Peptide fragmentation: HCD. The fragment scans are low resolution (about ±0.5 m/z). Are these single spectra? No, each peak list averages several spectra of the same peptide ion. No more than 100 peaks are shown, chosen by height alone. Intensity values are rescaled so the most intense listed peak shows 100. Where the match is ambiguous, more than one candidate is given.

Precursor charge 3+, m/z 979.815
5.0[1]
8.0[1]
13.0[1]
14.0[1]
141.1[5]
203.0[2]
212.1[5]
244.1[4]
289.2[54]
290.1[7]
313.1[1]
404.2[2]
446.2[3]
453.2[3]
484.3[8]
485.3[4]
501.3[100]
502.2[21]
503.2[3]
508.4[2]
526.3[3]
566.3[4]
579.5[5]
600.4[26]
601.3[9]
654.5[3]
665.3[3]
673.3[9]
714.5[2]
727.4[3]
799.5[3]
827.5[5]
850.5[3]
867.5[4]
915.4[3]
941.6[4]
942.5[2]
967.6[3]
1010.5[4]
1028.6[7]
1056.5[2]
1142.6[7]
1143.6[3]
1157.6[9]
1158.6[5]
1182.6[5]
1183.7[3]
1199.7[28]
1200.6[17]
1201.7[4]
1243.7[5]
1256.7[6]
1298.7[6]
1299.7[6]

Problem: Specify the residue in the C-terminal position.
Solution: Arginine, symbol R.

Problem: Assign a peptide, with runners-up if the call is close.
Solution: DSDQNINKLEVTNPAVGSNNNIVPDNR 99%

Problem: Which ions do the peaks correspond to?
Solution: 289.2: y2, 404.2: y3, 446.2: b4, 484.3: y4-17, 485.3: y4-17 13C, 501.3: y4, 502.2: y4 13C, 579.5: b10^2+, 600.4: y5, 601.3: y5 13C, 673.3: b6, 727.4: b13-18^2+, 827.5: y7, 915.4: b8, 941.6: y8, 942.5: y8 13C, 1010.5: b9-18, 1028.6: b9, 1142.6: y10, 1143.6: y10 13C, 1157.6: b10, 1158.6: b10 13C, 1182.6: y11-17, 1183.7: y11-17 13C, 1199.7: y11, 1200.6: y11 13C, 1256.7: b11, 1298.7: y12, 1299.7: y12 13C